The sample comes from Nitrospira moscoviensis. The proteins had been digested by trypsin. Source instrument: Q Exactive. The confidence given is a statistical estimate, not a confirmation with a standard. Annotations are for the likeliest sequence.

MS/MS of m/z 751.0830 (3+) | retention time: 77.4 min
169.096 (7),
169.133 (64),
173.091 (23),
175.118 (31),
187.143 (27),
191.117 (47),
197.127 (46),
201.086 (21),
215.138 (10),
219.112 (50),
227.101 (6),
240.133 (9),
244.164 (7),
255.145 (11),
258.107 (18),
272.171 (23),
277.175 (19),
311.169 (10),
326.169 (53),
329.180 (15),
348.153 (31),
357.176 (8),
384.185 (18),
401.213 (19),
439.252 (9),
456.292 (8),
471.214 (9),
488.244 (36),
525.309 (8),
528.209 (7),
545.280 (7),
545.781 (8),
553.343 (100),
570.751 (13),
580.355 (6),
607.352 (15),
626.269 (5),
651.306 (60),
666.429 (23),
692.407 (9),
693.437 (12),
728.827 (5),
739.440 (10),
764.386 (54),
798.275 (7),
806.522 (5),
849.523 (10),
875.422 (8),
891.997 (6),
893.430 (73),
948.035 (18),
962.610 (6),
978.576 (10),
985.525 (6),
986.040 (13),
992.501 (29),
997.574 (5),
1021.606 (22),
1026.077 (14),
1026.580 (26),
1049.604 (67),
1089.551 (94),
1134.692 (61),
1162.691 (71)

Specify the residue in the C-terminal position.
R, that is, arginine.

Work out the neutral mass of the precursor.
2250.227 Da, obtained as 3 × (m/z − 1.00728).

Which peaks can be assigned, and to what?
y1 +R at 175.118 | y3 +PE at 401.213 | y4 +S at 488.244 | y5 +Y at 651.306 | y6 +I at 764.386 | y7 +E at 893.430 | y8 +V at 992.501 | y9 +P at 1089.551 | y9++ at 545.280 | y17++ at 948.035 | y18++ +V at 997.574 | y19++ +G at 1026.077 | b2 +AE at 201.086 | b3 +G at 258.107 | b4 +V at 357.176 | b7 +LIR at 739.440 | b10 +PAA at 978.576 | b11 +A at 1049.604 | b11++ at 525.309 | b12 +L at 1162.691 | y3-NH3 at 384.185 | y4-NH3 at 471.214 | y7-H2O at 875.422 | a2 at 173.091 | a4 at 329.180 | a11 at 1021.606 | a12 at 1134.692 | internal PA at 169.096 | internal PV-CO at 169.133 | internal PV at 197.127 | internal PE at 227.101 | internal PAA at 240.133 | internal PAAA at 311.169 | internal PVE at 326.169 | internal YSP at 348.153 | internal LPVE at 439.252 | y9++ iso1 at 545.781 | y19++ iso1 at 1026.580

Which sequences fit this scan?
AEGVLIRPAAALPVEIYSPER
Conf.: firm, 99%
Alternative assignments: -